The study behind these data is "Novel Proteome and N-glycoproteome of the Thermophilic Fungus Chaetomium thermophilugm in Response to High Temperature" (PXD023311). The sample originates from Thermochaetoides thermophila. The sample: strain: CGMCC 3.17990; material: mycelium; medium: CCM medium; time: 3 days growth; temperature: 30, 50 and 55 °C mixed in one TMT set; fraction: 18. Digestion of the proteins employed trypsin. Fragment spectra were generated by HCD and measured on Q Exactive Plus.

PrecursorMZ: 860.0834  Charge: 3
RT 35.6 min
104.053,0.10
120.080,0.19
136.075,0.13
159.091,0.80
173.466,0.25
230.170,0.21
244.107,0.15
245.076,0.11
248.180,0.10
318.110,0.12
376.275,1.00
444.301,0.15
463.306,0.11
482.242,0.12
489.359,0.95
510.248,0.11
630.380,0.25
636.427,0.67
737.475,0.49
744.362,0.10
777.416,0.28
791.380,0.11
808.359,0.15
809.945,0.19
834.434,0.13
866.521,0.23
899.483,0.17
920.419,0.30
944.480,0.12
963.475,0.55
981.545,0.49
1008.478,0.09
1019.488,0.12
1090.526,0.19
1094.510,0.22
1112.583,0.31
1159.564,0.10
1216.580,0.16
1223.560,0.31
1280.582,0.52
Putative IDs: {"[TMT6plex]-TLWM[Oxidation]GEMEGWMDETFIK[TMT6plex]": 0.99}
Molecular formula: C111[13C]8H178N22[15N]2O33S3
Explained intensity: 80%
Bond coverage: 15 of 16
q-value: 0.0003
Species: Chaetomium thermophilum
Residues whose order the peaks leave open: T1-L2
Assigned peaks: 104.053 [imm. M] | 120.080 [imm. F] | 159.091 [imm. W] | 230.170 [cleaved tag] | 244.107 [GW internal] | 245.076 [DE internal] | 318.110 [GEM internal] | 376.275 [y1+] | 444.301 [b2+] | 489.359 [y2+] | 630.380 [b3+] | 636.427 [y3+] | 737.475 [y4+] | 777.416 [b4+] | 834.434 [b5+] | 866.521 [y5+] | 899.483 [b6-CH4SO+] | 963.475 [b6+] | 981.545 [y6+] | 1094.510 [b7+] | 1112.583 [y7+] | 1159.564 [b8-CH4SO+] | 1216.580 [b9-CH4SO+] | 1223.560 [b8+] | 1280.582 [b9+]